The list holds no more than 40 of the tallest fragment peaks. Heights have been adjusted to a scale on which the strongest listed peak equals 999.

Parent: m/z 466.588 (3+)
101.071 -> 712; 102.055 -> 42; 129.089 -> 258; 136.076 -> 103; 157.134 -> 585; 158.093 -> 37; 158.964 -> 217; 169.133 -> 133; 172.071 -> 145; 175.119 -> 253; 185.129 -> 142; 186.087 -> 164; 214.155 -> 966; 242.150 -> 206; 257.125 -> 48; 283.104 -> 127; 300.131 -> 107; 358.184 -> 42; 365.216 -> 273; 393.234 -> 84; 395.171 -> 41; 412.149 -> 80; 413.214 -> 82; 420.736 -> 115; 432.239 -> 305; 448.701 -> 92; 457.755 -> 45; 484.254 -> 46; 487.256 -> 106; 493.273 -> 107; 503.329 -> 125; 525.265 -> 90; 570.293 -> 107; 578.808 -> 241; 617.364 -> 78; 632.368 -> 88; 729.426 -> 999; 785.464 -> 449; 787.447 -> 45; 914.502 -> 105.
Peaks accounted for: 175.12: y1 +R; 503.33: y4 +SIK; 632.37: y5 +E; 729.43: y6 +P; 365.22: y6++; 914.50: y8 +GQ; 457.76: y8++; 493.27: y9++ +A; 578.81: y11++ +GN; 242.15: b2 +[Carbamidomethyl]-AL; 413.21: b4 +GN; 484.25: b5 +A; 158.09: y1-NH3; 420.74: y7-NH3++; 570.29: y11-NH3++; 101.07: a1; 214.16: a2; 172.07: int. GN; 186.09: int. NA; 257.13: int. AGQ; 300.13: int. GNAG; 102.06: imm E
Match: [Carbamidomethyl]-ALGNAGQPESIKR
ID confidence: moderate
Competing matches: none
Precursor neutral mass: 1396.742 Da

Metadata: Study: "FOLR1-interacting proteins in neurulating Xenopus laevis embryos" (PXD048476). The sample originates from Xenopus laevis. Stage 16 embryo lysates; FOLR1 immunoprecipitation with cross-linked protein G beads; short SDS-PAGE run; in-gel trypsin digestion; nanoLC C18 separation on Q Exactive Plus; top 15 HCD data-dependent acquisition; X! Tandem search. The protease here was trypsin.